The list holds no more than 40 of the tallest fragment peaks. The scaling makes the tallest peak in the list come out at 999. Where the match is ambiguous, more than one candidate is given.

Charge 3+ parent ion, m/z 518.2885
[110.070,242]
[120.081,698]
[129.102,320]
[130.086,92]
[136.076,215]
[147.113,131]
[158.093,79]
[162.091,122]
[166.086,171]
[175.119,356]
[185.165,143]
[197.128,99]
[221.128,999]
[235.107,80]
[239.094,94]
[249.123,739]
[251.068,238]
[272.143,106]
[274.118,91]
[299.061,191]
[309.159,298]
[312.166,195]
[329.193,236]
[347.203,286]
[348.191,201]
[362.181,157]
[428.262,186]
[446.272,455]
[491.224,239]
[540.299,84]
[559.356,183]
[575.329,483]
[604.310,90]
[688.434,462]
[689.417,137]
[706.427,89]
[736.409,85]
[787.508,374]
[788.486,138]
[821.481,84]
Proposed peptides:
1) (pyro)-QIHEIKDFLVTAR, probability 0.99
PTMs: cyclisation to pyroglutamate on the N-terminus; Calculated mass: 1551.8409 Da; Error: +1.8 ppm; Matched intensity: 35%; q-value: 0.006; Neutral mass: 1551.844 Da; Residues the ladder does not order: Q1-H3, K6-D7, T11-A12
Annotation: {"110.070": "H immonium", "120.081": "F immonium", "158.093": "y1-NH3", "175.119": "y1", "197.128": "a2", "329.193": "y3-H2O", "347.203": "y3", "362.181": "b3", "428.262": "y4-H2O", "446.272": "y4", "491.224": "b4", "559.356": "y5", "604.310": "b5", "706.427": "y6"}

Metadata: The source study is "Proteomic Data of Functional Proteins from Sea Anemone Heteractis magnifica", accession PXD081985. Tissue lysed in urea buffer with protease inhibitors, 10 kDa ultrafiltration, TCEP reduction, iodoacetamide alkylation, acetone precipitation, trypsin digestion, C18 desalting; Easy-nanoLC 1200 with Q Exactive Plus, positive mode, HCD data-dependent acquisition. Proteolysis: trypsin. Frag. method: HCD.